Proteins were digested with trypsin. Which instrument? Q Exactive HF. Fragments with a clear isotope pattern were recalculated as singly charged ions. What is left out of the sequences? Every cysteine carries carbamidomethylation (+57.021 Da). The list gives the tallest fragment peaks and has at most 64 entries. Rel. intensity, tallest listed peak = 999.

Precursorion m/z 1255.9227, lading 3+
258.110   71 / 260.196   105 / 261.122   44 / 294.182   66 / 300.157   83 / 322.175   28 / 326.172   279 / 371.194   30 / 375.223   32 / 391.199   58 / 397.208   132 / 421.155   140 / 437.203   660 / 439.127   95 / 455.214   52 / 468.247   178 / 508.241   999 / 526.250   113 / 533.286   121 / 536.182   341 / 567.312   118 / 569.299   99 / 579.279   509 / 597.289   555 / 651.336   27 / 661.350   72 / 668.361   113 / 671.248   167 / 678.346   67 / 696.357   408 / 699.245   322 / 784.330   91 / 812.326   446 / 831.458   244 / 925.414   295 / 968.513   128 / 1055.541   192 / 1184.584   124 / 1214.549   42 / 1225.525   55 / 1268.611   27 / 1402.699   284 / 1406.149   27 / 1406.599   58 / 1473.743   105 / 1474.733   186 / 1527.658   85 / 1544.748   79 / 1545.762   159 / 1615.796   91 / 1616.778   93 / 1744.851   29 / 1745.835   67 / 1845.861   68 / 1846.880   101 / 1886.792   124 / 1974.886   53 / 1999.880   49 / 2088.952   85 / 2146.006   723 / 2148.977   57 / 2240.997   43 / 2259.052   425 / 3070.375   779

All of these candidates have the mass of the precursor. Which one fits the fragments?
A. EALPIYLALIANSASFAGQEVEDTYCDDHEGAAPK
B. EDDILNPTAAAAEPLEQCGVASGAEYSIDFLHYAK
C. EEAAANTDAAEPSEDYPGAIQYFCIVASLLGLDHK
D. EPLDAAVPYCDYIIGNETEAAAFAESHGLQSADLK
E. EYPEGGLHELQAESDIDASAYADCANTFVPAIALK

D
Matched b and y ions by option: 0 for A, 0 for B, 1 for C, 22 for D and 1 for E.

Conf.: near certain
Ion assignments: internal DAA (258.110) | y_2 (260.196) | internal PY (261.122) | internal LDA (300.157) | b_3-H2O (322.175) | internal PLD (326.172) | internal LDAA (371.194) | y_3 (375.223) | internal PLDA (397.208) | internal PYC (421.155) | b_4-H2O (437.203) | internal YCD (439.127) | b_4 (455.214) | internal PLDAA (468.247) | b_5-H2O (508.241) | b_5 (526.250) | y_5 (533.286) | internal PYCD (536.182) | internal PLDAAV (567.312) | b_6-H2O (579.279) | b_6 (597.289) | y_6 (661.350) | a_7 (668.361) | b_7-H2O (678.346) | b_7 (696.357) | internal PYCDY (699.245) | internal PYCDYI (812.326) | y_8 (831.458) | y_9 (968.513) | y_10 (1055.541) | y_11 (1184.584) | y_13 (1402.699) | y_14 (1473.743) | y_15 (1544.748) | y_16 (1615.796) | y_17 (1744.851) | y_18 (1845.861) | y_18 13C (1846.880) | y_20 (2088.952) | y_21 (2146.006) | y_22 (2259.052) | y_28 (3070.375)